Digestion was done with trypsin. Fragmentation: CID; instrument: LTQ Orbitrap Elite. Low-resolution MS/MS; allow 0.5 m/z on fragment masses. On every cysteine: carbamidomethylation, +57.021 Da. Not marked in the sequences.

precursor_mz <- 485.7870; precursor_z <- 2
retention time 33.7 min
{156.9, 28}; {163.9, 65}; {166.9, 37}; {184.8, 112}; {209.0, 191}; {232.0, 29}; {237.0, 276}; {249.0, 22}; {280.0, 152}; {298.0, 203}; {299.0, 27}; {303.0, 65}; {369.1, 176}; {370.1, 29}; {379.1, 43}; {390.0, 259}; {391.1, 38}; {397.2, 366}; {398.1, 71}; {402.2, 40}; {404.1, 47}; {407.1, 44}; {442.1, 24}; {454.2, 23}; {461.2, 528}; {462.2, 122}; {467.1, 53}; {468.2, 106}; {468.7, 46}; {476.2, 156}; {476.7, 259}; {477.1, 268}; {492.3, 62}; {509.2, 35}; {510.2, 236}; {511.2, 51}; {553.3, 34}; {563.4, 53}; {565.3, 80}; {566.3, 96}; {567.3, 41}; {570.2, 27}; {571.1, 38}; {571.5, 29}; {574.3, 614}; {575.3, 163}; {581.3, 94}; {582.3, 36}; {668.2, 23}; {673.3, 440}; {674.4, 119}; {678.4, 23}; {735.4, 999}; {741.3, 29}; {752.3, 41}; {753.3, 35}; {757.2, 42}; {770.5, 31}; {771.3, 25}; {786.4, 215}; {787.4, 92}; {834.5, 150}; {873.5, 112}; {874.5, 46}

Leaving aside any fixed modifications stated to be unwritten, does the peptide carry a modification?
None.

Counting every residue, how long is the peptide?
10 residues long.

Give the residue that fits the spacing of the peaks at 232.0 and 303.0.
Observed difference: 71.0. Matching residue: alanine (A). Residue mass: 71.0.

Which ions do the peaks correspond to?
mz,ion
232.0,y2 +GR
303.0,y3 +A
390.0,y4 +S
461.2,y5 +A
574.3,y6 +I
673.3,y7 +V
786.4,y8 +I
873.5,y9 +S
298.0,b3 +PSI
397.2,b4 +V
510.2,b5 +I
581.3,b6 +A
668.2,b7 +S
280.0,b3-H2O
379.1,b4-H2O
492.3,b5-H2O
563.4,b6-H2O
369.1,a4
476.7,prec-H2O 2+
391.1,y4 13C
398.1,b4 13C
462.2,y5 13C
511.2,b5 13C
575.3,y6 13C
582.3,b6 13C
674.4,y7 13C
787.4,y8 13C
874.5,y9 13C

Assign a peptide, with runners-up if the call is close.
PSIVIASAGR
Estimated confidence: very strong
Alternatives: nothing close